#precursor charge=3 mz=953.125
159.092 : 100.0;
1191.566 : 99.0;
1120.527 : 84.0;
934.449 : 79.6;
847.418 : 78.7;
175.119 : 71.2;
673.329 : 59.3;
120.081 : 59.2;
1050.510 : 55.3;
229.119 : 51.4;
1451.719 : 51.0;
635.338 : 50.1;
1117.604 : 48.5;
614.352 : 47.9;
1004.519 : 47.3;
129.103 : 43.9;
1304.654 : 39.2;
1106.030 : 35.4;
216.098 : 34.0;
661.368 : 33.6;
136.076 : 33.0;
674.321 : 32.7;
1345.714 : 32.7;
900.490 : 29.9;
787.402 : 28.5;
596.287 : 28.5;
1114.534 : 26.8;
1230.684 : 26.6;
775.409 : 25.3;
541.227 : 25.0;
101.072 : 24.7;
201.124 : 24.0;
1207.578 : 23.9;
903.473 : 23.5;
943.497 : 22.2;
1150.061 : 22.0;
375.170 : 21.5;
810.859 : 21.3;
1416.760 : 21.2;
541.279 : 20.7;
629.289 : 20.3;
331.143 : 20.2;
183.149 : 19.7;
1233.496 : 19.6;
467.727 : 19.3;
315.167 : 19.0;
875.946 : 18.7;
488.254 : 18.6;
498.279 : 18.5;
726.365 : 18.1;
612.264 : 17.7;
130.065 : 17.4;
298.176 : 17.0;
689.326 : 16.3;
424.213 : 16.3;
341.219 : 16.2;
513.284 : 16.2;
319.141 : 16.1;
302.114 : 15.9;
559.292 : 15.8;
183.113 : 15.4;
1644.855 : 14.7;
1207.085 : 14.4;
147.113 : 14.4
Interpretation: LDSQNAQGYEWIFIAWSPDHSHVR selected as M+1, 0.90
Modifications: none; Monoisotopic mass: 2855.3416 Da; Intensity explained: 59%; From protein: Twinfilin-1 (TWF1, Q12792); Protein's organism: Homo sapiens; Precursor neutral mass: 2856.353 Da (M+1 peak); Residues the ladder does not order: L1-D2, S3-Q4, G8-E10, W11-I12, P18-D19, S21-V23
Fragment assignments:
159.092 : 100.0 "immonium W";
1191.566 : 99.0 "y10";
1120.527 : 84.0 "y9";
934.449 : 79.6 "y8";
847.418 : 78.7 "y7";
175.119 : 71.2 "y1";
673.329 : 59.3 "none";
120.081 : 59.2 "immonium F";
1050.510 : 55.3 "y17²⁺";
229.119 : 51.4 "b2";
1451.719 : 51.0 "y12";
635.338 : 50.1 "y5";
1117.604 : 48.5 "none";
614.352 : 47.9 "none";
1004.519 : 47.3 "none";
129.103 : 43.9 "none";
1304.654 : 39.2 "y11";
1106.030 : 35.4 "y18-NH3²⁺";
216.098 : 34.0 "internal-SQ";
661.368 : 33.6 "none";
136.076 : 33.0 "immonium Y";
674.321 : 32.7 "none";
1345.714 : 32.7 "none";
900.490 : 29.9 "none";
787.402 : 28.5 "none";
596.287 : 28.5 "y10²⁺";
1114.534 : 26.8 "y18²⁺";
1230.684 : 26.6 "none";
775.409 : 25.3 "none";
541.227 : 25.0 "b5-NH3";
101.072 : 24.7 "immonium Q";
201.124 : 24.0 "a2";
1207.578 : 23.9 "y20²⁺ M+1";
903.473 : 23.5 "none";
943.497 : 22.2 "none";
1150.061 : 22.0 "y19²⁺";
375.170 : 21.5 "none";
810.859 : 21.3 "none";
1416.760 : 21.2 "none";
541.279 : 20.7 "none";
629.289 : 20.3 "b6";
331.143 : 20.2 "none";
183.149 : 19.7 "none";
1233.496 : 19.6 "none";
467.727 : 19.3 "y8²⁺";
315.167 : 19.0 "none";
875.946 : 18.7 "y14²⁺";
488.254 : 18.6 "none";
498.279 : 18.5 "y4";
726.365 : 18.1 "y12²⁺";
612.264 : 17.7 "b6-NH3";
130.065 : 17.4 "none";
298.176 : 17.0 "none";
689.326 : 16.3 "none";
424.213 : 16.3 "y7²⁺";
341.219 : 16.2 "none";
513.284 : 16.2 "none";
319.141 : 16.1 "none";
302.114 : 15.9 "none";
559.292 : 15.8 "none";
183.113 : 15.4 "none";
1644.855 : 14.7 "none";
1207.085 : 14.4 "y20²⁺";
147.113 : 14.4 "none"

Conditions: Material from Homo sapiens was analysed. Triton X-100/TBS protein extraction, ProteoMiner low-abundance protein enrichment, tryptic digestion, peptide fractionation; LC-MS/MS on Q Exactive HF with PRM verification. Proteolysis: trypsin. The data were collected using HCD fragmentation.